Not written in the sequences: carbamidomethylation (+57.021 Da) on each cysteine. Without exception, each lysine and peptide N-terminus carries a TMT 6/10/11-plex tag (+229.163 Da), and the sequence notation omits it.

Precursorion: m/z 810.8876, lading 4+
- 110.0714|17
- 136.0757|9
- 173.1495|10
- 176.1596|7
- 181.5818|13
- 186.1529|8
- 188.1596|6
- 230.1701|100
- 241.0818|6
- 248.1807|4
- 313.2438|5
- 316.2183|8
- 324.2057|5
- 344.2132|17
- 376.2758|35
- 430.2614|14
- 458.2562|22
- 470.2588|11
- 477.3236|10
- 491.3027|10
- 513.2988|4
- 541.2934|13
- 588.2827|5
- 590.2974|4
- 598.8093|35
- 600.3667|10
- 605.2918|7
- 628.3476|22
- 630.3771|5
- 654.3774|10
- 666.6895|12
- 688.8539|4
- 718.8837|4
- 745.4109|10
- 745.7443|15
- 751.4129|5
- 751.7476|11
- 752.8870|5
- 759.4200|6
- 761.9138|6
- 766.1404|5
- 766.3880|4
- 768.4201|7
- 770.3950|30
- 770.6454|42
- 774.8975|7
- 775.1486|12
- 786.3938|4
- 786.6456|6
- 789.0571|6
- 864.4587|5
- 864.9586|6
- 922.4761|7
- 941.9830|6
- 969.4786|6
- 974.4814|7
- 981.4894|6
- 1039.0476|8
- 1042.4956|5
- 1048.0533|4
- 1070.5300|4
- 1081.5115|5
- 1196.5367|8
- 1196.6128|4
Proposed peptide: NNM(+15.99)INS(+79.97)EDDIKTDQEYERDK
Confidence: leaning, 70%
Alternatives: NNM(+15.99)INSEDDIKT(+79.97)DQEYERDK, doubtful, 25%
Protein: Erythrocyte membrane protein pfemp3 (PF3D7_1133200, Q8II32) | Measured neutral mass: 3239.521 Da
Peak assignments for the first candidate:
376.28 y1
491.30 y2
324.21 y3²⁺
470.26 y5²⁺
1196.61 y7
598.81 y7²⁺
628.35 y11³⁺
666.69 y12³⁺
344.21 b1
458.26 b2
605.29 b3
630.38 y3-NH3
759.42 y4-NH3
922.48 y5-NH3
590.30 y7-NH3²⁺
541.29 b3-CH4SO
654.38 b4-CH4SO
768.42 b5-CH4SO
316.22 a1
430.26 a2
786.39 parent-H3PO4⁴⁺
136.08 imm(Y)
230.17 cleaved tag
786.65 parent-H3PO4⁴⁺ isotope

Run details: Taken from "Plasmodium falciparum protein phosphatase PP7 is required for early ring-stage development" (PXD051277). Taxon: Plasmodium falciparum 3D7. Experimental condition: strain: 3D7 DiCre PP7-HA:loxP; material: schizonts (saponin-lysed parasite pellet); medium: RPMI 1640 with Albumax II in human erythrocytes; extract: SMOAC phosphopeptide enrichment, basic reversed-phase fractionation; tmt channels: vehicle (DMSO) vs rapamycin-induced PP7 disruption, 5 each; fraction: fraction 4. Enzymatic digestion was performed using trypsin. Instrument used: Orbitrap Eclipse. Fragmentation used: HCD.